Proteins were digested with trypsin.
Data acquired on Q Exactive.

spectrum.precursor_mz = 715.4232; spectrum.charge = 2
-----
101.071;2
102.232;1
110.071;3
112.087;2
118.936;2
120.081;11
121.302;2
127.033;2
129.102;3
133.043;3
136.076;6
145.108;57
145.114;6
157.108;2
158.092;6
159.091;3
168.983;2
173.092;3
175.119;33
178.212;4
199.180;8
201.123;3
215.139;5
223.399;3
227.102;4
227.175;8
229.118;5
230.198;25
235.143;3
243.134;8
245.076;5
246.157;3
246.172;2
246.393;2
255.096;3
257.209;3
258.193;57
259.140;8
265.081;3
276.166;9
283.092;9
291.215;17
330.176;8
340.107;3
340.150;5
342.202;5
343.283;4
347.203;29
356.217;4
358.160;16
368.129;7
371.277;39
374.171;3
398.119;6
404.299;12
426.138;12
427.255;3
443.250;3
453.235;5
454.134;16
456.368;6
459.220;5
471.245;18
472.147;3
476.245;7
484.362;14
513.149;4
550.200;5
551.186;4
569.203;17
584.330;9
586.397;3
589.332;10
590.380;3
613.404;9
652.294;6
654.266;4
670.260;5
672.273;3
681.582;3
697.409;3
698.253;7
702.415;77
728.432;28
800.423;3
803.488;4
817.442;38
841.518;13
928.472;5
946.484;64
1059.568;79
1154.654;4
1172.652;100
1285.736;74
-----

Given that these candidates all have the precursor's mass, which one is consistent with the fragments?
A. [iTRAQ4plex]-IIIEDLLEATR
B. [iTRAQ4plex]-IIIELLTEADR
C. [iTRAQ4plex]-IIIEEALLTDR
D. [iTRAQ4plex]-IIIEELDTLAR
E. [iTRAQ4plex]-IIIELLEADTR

[iTRAQ4plex]-IIIEDLLEATR, option A. Series b and y, matched ions: 16 for A, 9 for B, 9 for C, 10 for D and 10 for E.

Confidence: near certain, 99%
Fragment annotation: y10 = 1172.652, y9 = 1059.568, y6 = 702.415, y8 = 946.484, whole tag = 145.108, b1 = 258.193, b2 = 371.277, y7 = 817.442, y1 = 175.119, y3 = 347.203, b5 = 728.432, a1 = 230.198, internal-IIED = 471.245, internal-IED = 358.160, b3 = 484.362, b6 = 841.518, y5 = 589.332, b4 = 613.404, y2 = 276.166, internal-II-CO = 199.180, y3-NH3 = 330.176, y2-NH3 = 259.140, internal-II = 227.175, internal-IE = 243.134, y4 = 476.245, a3 = 456.368, y1-NH3 = 158.092, internal-IED-H2O = 340.150, internal-DL = 229.118, internal-DLL = 342.202, internal-ED = 245.076, y4-NH3 = 459.220, y8-H2O = 928.472, internal-IE-CO = 215.139, internal-IIE = 356.217, a2 = 343.283, internal-DL-CO = 201.123, internal-LLEA = 427.255, internal-AT = 173.092, y1-H2O = 157.108, Imm-R-NH3 = 112.087